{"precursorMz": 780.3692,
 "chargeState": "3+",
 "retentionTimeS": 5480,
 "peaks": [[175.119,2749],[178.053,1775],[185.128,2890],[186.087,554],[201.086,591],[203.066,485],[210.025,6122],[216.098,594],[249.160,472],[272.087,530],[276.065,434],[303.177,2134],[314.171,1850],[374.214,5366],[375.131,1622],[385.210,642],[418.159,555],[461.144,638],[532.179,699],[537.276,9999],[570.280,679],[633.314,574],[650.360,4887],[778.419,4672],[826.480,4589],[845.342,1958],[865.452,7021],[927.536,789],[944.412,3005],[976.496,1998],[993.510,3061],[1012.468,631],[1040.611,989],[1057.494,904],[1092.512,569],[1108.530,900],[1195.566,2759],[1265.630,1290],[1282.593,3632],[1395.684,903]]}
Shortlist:
  ALEAGQC(+57.02)DVLSSDQSQLYAQR, 99%
PTMs: carbamidomethylation on C7
Formula: C96H155N29O37S
Error: -0.1 ppm
Bonds covered: 16 of 20
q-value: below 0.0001
Protein match: Probable amino acid-binding protein (PA3858, Q9HXE8)
Species: Pseudomonas aeruginosa
Stretches of unproven order: A1-L2, G5-D8
Explained peaks: 175.119 y1+; 185.128 b2+; 186.087 internal GQ; 201.086 internal EA; 203.066 internal SD; 216.098 internal QS; 276.065 internal C(+57.02)D; 303.177 y2+; 314.171 b3+; 374.214 y3+; 375.131 internal C(+57.02)DV; 385.210 b4+; 418.159 internal SSDQ; 461.144 internal GQC(+57.02)D; 537.276 y4+; 650.360 y5+; 778.419 y6+; 845.342 b8+; 865.452 y7+; 944.412 b9+; 993.510 y8+; 1057.494 b10+; 1108.530 y9+; 1195.566 y10+; 1282.593 y11+; 1395.684 y12+

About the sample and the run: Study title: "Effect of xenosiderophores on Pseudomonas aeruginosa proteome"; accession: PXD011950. The sample was sourced from Pseudomonas aeruginosa PAO1. Enzyme used for proteolysis: trypsin. Note that the instrument was Q Exactive.